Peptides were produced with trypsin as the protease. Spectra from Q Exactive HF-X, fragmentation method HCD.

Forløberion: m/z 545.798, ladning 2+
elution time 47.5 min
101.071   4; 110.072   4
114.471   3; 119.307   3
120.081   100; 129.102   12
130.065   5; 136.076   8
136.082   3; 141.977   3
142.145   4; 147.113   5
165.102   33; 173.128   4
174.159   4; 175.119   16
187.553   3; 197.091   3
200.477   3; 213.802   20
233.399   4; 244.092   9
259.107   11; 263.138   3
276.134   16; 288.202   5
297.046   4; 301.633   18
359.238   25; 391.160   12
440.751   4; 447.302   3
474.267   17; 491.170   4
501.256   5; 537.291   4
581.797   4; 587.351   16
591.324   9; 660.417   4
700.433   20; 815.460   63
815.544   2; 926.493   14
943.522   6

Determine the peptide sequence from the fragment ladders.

From precursor m/z 545.798 and charge 2+, the neutral mass comes to 1089.581 Da.

y series from the C-terminal end, starting value H2O + H+ (19.018):
y1 175.119: +156.101 = R
y2 288.202: +113.083 = L/I
y3 359.238: +71.036 = A
y4 474.267: +115.029 = D
y5 587.351: +113.084 = L/I
y6 700.433: +113.082 = L/I
y7 815.460: +115.027 = D
y8 943.522: +128.062 = Q
Gap between the last y ion and the whole peptide (MH+): 147.07 = F

Start at 1.007 (a proton) and follow the b series from the N-terminus:
b2 276.134: +275.127 = maybe F + Q, or K + M(+15.99); order not shown
b3 391.160: +115.026 = D

The peptide matched here is FQDLLDAIR; its mass is calculated as 1089.582 Da. The ladders do not distinguish L from I.

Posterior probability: 99%
Ion assignments: 101.07 -> imm(Q), 120.08 -> imm(F), 175.12 -> y1+, 244.09 -> internal QD, 259.11 -> b2-NH3+, 276.13 -> b2+, 288.20 -> y2+, 359.24 -> y3+, 391.16 -> b3+, 474.27 -> y4+, 587.35 -> y5+, 700.43 -> y6+, 815.46 -> y7+, 926.49 -> y8-NH3+, 943.52 -> y8+